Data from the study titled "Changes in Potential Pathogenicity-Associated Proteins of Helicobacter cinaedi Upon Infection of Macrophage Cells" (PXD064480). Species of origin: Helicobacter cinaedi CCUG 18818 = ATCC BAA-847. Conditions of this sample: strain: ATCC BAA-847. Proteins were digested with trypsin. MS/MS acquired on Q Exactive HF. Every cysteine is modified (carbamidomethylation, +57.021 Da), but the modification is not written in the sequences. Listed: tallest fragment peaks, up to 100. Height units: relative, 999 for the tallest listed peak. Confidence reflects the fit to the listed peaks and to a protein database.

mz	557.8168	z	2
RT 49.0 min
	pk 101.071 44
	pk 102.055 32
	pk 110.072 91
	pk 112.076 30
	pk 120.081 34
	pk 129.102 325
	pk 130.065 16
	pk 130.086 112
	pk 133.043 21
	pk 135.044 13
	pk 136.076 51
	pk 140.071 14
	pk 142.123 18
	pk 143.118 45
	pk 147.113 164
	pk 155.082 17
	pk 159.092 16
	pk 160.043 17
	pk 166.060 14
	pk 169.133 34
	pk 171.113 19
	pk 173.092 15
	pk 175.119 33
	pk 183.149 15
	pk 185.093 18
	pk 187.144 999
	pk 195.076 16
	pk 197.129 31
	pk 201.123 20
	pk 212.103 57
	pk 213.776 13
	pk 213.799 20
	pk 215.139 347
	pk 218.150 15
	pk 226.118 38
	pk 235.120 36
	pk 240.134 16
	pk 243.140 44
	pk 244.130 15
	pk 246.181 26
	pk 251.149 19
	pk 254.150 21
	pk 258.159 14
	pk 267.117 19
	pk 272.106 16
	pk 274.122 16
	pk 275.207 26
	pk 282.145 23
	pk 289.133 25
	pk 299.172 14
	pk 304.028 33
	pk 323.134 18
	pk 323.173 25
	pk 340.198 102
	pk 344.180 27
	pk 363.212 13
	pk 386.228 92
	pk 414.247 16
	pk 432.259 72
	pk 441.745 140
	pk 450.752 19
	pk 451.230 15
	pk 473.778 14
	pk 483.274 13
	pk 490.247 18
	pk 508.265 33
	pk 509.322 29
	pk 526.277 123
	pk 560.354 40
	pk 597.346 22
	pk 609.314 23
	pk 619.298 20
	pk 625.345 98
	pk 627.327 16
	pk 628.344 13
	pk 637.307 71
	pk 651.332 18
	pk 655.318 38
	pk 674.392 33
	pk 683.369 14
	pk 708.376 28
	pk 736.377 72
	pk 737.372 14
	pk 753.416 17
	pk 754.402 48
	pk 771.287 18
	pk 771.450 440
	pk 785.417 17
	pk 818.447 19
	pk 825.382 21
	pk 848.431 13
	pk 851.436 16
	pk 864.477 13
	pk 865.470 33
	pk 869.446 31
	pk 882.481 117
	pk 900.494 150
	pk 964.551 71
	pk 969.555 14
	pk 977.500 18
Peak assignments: 187.144 [a2] | 771.450 [y6] | 215.139 [b2] | 129.102 [y1-H2O] | 147.113 [y1] | 900.494 [y7] | 441.745 [y7-H2O++] | 526.277 [internal-PNKW] | 882.481 [y7-H2O] | 130.086 [y1-NH3] | 340.198 [internal-PNK] | 625.345 [internal-PNKWV] | 386.228 [y6++] | 432.259 [y3] | 212.103 [internal-PN] | 560.354 [y4] | 674.392 [y5] | 102.055 [immonium E] | 197.129 [b2-H2O] | 869.446 [b7] | 344.180 [b3] | 246.181 [y2] | 450.752 [y7++] | 159.092 [immonium W] | 851.436 [b7-H2O] | 414.247 [y3-H2O] | 683.369 [b6]
What it could be:
1. TLEPNKWVK, probability 99%
Modifications: none
Calculated mass: 1113.6182 Da
Mass error: +0.7 ppm
Intensity explained: 66%
Backbone bonds with an ion: 7 of 8